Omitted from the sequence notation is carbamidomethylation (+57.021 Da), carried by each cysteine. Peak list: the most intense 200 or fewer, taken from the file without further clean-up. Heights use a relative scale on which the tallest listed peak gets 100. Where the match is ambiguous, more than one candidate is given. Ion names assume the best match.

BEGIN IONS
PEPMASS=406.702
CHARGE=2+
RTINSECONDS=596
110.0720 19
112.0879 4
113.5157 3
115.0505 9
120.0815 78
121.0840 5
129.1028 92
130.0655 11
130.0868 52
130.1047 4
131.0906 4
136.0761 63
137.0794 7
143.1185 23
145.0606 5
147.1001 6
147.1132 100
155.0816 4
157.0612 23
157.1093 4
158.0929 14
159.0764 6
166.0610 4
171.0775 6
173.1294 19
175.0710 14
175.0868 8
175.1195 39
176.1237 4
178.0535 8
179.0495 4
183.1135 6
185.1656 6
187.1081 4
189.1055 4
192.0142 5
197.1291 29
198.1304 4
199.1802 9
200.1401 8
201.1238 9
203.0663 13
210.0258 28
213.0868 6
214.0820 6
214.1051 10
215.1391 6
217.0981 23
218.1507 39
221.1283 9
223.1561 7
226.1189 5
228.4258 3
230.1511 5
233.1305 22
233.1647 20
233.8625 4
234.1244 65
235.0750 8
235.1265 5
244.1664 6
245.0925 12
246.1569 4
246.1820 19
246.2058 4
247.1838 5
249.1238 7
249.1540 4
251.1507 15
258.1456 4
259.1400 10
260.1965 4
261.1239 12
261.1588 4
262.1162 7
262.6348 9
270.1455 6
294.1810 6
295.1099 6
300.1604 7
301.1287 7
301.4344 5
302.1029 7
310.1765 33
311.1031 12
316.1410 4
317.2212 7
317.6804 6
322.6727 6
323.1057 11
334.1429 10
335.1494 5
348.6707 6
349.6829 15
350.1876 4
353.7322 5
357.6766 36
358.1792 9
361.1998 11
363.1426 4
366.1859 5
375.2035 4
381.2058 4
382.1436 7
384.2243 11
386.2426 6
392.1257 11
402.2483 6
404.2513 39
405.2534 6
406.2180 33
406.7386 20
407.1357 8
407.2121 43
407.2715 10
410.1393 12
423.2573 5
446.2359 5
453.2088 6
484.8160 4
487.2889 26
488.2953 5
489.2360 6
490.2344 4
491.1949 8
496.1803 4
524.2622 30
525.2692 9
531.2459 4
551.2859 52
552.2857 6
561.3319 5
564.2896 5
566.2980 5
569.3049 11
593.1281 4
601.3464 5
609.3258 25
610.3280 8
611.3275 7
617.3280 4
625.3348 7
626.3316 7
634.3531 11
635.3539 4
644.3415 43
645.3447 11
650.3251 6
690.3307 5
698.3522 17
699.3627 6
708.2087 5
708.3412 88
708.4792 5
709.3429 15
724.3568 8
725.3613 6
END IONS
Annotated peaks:
  120.0815 Imm-F
  121.0840 Imm-F isotope
  129.1028 y1-H2O
  130.0868 y1-NH3
  130.1047 y1-H2O isotope
  131.0906 y1-NH3 isotope
  147.1132 y1
  200.1401 y2-H2O
  201.1238 y2-NH3
  218.1507 y2
  234.1244 a2
  235.1265 a2 isotope
  245.0925 b2-NH3
  258.1456 SVA internal
  262.1162 b2
  317.2212 y3
  317.6804 y6-CH4SO++
  334.1429 M(ox)SV internal
  335.1494 M(ox)SV internal isotope
  349.6829 y6++
  350.1876 y6++ isotope
  382.1436 FM(ox)S internal
  386.2426 y4-H2O
  392.1257 b3-NH3
  404.2513 y4
  405.2534 y4 isotope
  487.2889 y5-CH4SO
  488.2953 y5-CH4SO isotope
  496.1803 b4
  551.2859 y5
  552.2857 y5 isotope
  634.3531 y6-CH4SO
  635.3539 y6-CH4SO isotope
  698.3522 y6
Assignment: NFM(ox)SVAK, high, 99%
Modified residues: oxidation on M3 | Molecular formula: C35H57N9O11S | Cleavages seen: 6 of 6 | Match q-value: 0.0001 | Precursor neutral mass: 811.389 Da | Residues whose order the peaks leave open: none

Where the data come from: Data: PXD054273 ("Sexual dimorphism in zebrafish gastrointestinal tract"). Sampled organism(s): Danio rerio. Recorded for this sample: material: gastrointestinal tract. The digestion used trypsin. Instrument = Q Exactive HF; fragmentation = HCD.